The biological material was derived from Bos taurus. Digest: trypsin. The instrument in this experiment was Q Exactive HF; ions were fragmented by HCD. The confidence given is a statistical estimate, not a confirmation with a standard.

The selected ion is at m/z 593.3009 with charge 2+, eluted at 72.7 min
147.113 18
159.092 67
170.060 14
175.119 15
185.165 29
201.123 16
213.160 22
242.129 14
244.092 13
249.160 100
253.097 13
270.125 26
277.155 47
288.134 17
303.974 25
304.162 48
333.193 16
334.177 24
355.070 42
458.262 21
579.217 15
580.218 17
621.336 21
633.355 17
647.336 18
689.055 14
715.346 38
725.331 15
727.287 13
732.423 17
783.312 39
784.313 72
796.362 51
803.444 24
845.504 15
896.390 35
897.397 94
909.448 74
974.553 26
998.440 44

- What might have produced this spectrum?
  {"YLIADNYWK": "99%"}

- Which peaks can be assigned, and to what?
  147.113,y1
159.092,imm. W
249.160,a2
277.155,b2
333.193,y2
579.217,int DNYW
725.331,y5
796.362,y6
909.448,y7

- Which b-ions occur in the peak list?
  b2.

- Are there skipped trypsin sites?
  Missed cleavages: none.

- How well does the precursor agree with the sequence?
  Theory gives m/z 593.3006; the error is then +0.5 ppm.

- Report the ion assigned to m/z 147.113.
  m/z 147.113 is due to y1, that is, the last residue (K), charge 1+.